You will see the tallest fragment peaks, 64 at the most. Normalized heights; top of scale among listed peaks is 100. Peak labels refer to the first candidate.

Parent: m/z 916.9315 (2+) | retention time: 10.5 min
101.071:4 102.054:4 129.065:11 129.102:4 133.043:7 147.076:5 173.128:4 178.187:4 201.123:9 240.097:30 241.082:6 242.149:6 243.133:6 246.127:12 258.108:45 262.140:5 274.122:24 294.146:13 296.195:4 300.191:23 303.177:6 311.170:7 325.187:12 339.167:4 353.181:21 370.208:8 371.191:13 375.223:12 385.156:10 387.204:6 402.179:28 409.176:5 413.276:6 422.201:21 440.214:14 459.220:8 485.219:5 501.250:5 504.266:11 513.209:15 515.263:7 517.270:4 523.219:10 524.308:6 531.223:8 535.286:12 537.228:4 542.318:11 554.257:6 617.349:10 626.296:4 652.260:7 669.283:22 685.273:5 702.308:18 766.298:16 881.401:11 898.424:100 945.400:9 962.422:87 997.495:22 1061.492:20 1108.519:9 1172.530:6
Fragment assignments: 294.146 y2, 409.176 y3, 523.219 y4, 652.260 y5, 766.298 y6, 962.422 y8, 1061.492 y9, 258.108 b2, 371.191 b3, 531.223 b4, 129.102 y1-H2O, 459.220 y4-CH4SO, 702.308 y6-CH4SO, 898.424 y8-CH4SO, 945.400 y8-NH3, 997.495 y9-CH4SO, 1172.530 y10-NH3, 240.097 b2-H2O, 241.082 b2-NH3, 353.181 b3-H2O, 513.209 b4-H2O, 626.296 b5-H2O, 102.054 a1, 296.195 internal-VPV, 311.170 internal-PVN, 325.187 internal-QVP, 387.204 internal-IC(+57.02)L, 402.179 internal-QIC(+57.02), 440.214 internal-PVNE, 501.250 internal-C(+57.02)LQV, 515.263 internal-QIC(+57.02)L, 554.257 internal-PVNEN, 669.283 internal-PVNEND, 101.071 Imm-Q, 133.043 Imm-C(cam)
Rank 1: EQIC(+57.02)LQVPVNENDM(+15.99)K
Confidence: 0.99
Alternative assignments: n/a
Molecular formula: C75H125N21O28S2 | Theoretical neutral mass: 1831.8444 Da | Precursor error: +2.2 ppm | Explained intensity: 69% | Cleavages seen: 10 of 14 | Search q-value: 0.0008 | Precursor neutral mass: 1831.848 Da | Residues the ladder does not order: E1-Q2, L5-Q6, P8-V9, M14-K15

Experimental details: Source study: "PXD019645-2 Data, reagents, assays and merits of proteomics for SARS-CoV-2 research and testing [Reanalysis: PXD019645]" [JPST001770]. The enzyme used for digestion was trypsin. Which instrument? Orbitrap Fusion Lumos.